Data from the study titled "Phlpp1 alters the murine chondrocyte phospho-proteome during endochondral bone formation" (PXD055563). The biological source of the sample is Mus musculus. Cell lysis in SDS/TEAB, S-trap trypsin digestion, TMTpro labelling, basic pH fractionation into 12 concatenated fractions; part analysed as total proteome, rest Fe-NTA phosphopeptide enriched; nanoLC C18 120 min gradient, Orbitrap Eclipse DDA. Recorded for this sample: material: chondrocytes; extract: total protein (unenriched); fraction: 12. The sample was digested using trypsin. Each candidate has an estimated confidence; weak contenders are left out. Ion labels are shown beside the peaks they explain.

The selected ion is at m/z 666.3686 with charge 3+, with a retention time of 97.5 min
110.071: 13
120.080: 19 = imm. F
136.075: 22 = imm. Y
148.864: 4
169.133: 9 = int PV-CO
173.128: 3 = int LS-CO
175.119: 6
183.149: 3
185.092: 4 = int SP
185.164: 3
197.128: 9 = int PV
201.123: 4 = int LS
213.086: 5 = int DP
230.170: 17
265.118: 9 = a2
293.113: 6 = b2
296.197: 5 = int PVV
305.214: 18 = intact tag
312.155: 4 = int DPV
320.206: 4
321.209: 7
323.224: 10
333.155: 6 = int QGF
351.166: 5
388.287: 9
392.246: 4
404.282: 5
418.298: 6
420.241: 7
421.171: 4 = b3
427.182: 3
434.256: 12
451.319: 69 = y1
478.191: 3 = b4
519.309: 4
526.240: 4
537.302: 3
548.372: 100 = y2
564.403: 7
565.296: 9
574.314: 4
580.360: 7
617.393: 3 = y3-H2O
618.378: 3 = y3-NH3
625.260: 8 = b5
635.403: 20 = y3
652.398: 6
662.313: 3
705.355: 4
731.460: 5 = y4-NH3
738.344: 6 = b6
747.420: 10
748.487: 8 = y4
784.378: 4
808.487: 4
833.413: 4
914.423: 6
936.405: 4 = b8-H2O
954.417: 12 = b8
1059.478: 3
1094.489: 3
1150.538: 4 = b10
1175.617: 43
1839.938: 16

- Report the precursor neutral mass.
  The value is 1996.084 Da, the product of (m/z − 1.00728) and 3.

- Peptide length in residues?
  It contains 15 residues.

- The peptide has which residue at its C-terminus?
  K, lysine.

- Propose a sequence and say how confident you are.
  YEQGFITDPVVLSPK(tmtpro)
ID confidence: very strong
Other contenders: none

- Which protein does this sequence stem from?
  Inosine-5'-monophosphate dehydrogenase 2 (Impdh2, P24547), residues 110 to 124.